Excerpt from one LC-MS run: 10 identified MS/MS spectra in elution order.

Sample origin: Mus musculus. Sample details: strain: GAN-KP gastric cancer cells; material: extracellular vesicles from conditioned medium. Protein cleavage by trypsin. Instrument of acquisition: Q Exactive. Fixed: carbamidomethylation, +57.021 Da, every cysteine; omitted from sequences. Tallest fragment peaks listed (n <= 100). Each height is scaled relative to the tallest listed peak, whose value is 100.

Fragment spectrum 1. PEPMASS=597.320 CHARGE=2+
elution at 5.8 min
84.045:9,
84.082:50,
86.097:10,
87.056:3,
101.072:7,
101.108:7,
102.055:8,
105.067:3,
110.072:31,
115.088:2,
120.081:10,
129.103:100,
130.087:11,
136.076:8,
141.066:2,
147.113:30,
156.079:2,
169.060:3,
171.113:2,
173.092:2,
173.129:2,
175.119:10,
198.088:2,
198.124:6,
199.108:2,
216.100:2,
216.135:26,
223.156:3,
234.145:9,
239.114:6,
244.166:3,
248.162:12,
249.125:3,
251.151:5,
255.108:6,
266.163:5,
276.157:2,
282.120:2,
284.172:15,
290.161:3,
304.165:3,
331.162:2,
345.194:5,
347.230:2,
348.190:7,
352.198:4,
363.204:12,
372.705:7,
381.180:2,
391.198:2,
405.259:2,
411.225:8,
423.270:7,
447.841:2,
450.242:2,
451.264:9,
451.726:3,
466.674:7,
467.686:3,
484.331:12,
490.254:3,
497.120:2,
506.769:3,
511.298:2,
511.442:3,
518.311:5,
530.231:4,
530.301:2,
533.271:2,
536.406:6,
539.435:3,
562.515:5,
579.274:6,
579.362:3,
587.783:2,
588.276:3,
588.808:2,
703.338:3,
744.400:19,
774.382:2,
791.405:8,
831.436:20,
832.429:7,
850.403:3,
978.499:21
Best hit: SKFSPENTRK [99%]
Peak annotations:
  147.113 y1
  518.311 y4
  744.400 y6
  372.705 y6++
  831.436 y7
  978.499 y8
  216.135 b2
  363.204 b3
  450.242 b4
  129.103 y1-H2O
  130.087 y1-NH3
  198.124 b2-H2O
  199.108 b2-NH3
  345.194 b3-H2O
  588.808 p-NH3++
  84.045 imm(E-H2O)
  84.082 imm(K-NH3)
  87.056 imm(N)
  101.108 imm(K)
  102.055 imm(E)
  120.081 imm(F)

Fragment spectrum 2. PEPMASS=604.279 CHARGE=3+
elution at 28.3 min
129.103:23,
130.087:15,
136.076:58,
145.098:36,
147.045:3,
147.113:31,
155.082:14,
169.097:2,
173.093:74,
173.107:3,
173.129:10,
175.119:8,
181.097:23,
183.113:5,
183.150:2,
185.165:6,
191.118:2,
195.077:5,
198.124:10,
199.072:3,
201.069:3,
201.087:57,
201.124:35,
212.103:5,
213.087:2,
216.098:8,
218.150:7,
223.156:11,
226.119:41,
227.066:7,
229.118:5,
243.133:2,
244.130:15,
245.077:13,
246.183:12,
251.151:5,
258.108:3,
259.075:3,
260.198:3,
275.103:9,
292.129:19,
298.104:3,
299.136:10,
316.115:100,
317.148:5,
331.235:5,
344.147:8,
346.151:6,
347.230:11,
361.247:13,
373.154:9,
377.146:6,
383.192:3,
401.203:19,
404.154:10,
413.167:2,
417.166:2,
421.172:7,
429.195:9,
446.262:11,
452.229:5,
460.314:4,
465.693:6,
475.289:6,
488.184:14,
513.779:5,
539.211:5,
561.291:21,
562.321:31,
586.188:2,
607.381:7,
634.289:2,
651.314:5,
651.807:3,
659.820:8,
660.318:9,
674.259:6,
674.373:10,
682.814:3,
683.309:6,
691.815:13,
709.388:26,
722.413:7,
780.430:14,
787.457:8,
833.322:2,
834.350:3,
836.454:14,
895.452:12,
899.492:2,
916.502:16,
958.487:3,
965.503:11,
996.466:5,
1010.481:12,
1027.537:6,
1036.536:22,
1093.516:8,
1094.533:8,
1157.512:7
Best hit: AEDIPQM(ox)DDAFSQTVK [99%]
Peak annotations:
  147.113 y1
  246.183 y2
  347.230 y3
  475.289 y4
  562.321 y5
  709.388 y6
  780.430 y7
  895.452 y8
  1010.481 y9
  1157.512 y10
  691.815 y12++
  201.087 b2
  316.115 b3
  429.195 b4
  129.103 y1-H2O
  130.087 y1-NH3
  1093.516 y10-CH4SO
  634.289 y11-H2O++
  659.820 y12-CH4SO++
  682.814 y12-H2O++
  683.309 y12-NH3++
  298.104 b3-H2O
  173.093 a2
  401.203 a4
  299.136 int(SQT-H2O)
  317.148 int(SQT)
  373.154 int(PQM(ox))
  421.172 int(DAFS)
  488.184 int(PQM(ox)D)
  660.318 y12-CH4SO++ M+1

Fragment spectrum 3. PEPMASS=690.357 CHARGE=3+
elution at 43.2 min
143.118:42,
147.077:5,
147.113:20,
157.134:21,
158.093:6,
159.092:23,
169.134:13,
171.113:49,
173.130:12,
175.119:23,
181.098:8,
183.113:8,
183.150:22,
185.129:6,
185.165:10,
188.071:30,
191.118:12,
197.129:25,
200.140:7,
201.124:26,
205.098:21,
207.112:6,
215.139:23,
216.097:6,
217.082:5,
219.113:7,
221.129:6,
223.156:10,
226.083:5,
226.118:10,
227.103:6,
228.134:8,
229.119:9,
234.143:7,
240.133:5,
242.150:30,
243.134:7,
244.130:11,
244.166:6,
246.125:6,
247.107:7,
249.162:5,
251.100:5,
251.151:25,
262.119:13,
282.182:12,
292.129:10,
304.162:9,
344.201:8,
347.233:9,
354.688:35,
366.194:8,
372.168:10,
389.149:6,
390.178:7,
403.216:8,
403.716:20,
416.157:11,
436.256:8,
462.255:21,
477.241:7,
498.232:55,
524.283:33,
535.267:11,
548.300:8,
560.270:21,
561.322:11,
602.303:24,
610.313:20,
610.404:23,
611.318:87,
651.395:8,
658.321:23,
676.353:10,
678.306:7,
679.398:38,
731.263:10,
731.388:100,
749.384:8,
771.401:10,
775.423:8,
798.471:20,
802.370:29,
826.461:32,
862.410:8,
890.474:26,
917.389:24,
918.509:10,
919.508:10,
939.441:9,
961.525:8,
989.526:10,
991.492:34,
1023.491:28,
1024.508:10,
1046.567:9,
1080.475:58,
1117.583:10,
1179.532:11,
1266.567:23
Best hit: ERPDLPPIQYEPVLCSR [99%]
Peak annotations:
  175.119 y1
  535.267 y4
  731.388 y6
  366.194 y6++
  1023.491 y8
  498.232 b4
  611.318 b5
  354.688 b6++
  403.216 b7++
  918.509 b8
  1046.567 b9
  158.093 y1-NH3
  436.256 int(PPIQ)
  919.508 b8 M+1

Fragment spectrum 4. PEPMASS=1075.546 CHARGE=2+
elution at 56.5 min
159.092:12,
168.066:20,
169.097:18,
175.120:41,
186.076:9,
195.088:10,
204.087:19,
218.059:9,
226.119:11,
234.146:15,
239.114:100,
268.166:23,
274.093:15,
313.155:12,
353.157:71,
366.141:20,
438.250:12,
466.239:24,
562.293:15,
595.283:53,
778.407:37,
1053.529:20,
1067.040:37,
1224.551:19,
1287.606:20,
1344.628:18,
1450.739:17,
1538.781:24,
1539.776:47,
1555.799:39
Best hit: THNLEPYFESFINNLRR [90%]
Peak annotations:
  175.120 y1
  1555.799 y12
  778.407 y12++
  239.114 b2
  353.157 b3
  466.239 b4
  595.283 b5
  1538.781 y12-NH3
  438.250 a4
  1067.040 p-NH3++

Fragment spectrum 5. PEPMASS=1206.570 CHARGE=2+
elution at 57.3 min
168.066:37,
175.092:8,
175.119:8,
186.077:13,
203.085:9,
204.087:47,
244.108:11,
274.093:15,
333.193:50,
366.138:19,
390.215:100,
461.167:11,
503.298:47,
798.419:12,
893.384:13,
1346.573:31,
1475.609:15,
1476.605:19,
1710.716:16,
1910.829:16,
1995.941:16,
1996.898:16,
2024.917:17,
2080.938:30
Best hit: AMEELEDREGWEYASLIGWK [90%]
Peak annotations:
  333.193 y2
  390.215 y3
  503.298 y4
  203.085 b2
  461.167 b4
  1346.573 b11
  1475.609 b12
  175.092 a2
  244.108 int(GW)
  1476.605 b12 M+1

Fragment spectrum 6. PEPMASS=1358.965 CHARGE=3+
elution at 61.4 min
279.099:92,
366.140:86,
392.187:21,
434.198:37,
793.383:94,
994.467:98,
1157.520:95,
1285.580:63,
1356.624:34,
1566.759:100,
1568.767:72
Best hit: DYLQSESCSLSSEQHDITIDLSPLAQYGGSPYVSDGR [90%]
Peak annotations:
  434.198 y4
  793.383 y7
  994.467 y10
  1157.520 y11
  1285.580 y12
  1356.624 y13
  1566.759 y15
  279.099 b2
  392.187 b3

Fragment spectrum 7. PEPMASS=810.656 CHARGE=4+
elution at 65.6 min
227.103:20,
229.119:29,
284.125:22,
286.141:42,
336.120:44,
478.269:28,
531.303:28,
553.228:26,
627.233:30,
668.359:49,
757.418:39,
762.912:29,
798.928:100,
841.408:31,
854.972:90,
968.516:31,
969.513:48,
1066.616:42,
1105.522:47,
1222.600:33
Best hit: QFGM(ox)M(ox)QSQIGYDILAEDTITALLHNNRK [90%]
Peak annotations:
  531.303 y4
  668.359 y5
  1066.616 y9
  762.912 y13++
  854.972 y15++
  757.418 y20+++
  627.233 b5
  336.120 int(GYD)

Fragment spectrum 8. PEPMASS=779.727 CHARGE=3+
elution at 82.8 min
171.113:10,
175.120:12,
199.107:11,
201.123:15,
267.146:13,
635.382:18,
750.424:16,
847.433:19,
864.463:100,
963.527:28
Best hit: VASQPTSDFFFFVNDFSILR [90%]
Peak annotations:
  175.120 y1
  635.382 y5
  750.424 y6
  864.463 y7
  963.527 y8
  171.113 b2
  847.433 y7-NH3
  199.107 int(PT)
  201.123 int(SI)

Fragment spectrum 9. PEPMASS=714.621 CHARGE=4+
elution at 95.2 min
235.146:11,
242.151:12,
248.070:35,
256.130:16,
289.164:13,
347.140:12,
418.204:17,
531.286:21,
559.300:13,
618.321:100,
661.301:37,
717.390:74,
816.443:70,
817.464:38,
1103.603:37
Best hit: SCVSNIESALSTLQYVSSIVVSLENR [90%]
Peak annotations:
  289.164 y2
  418.204 y3
  531.286 y4
  618.321 y5
  717.390 y6
  816.443 y7
  1103.603 y10
  248.070 b2
  347.140 b3
  661.301 b6
  242.151 int(LQ)

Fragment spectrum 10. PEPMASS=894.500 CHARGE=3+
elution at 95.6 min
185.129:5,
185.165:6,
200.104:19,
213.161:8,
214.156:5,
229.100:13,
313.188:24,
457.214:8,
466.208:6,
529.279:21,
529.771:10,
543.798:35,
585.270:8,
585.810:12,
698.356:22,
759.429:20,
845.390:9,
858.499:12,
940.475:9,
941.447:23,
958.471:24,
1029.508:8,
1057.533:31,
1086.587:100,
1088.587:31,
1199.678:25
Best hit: VLQGVNSEMVLAQLLPMVEQLLEK [90%]
Peak annotations:
  759.429 y6
  858.499 y7
  1086.587 y9
  543.798 y9++
  1199.678 y10
  213.161 b2
  958.471 b9
  1057.533 b10
  941.447 b9-NH3
  185.165 a2
  185.129 int(LA)
  200.104 int(AQ)
  229.100 int(PM)
  313.188 int(LAQ)
  457.214 int(PMVE)
  585.270 int(PMVEQ)
  698.356 int(PMVEQL)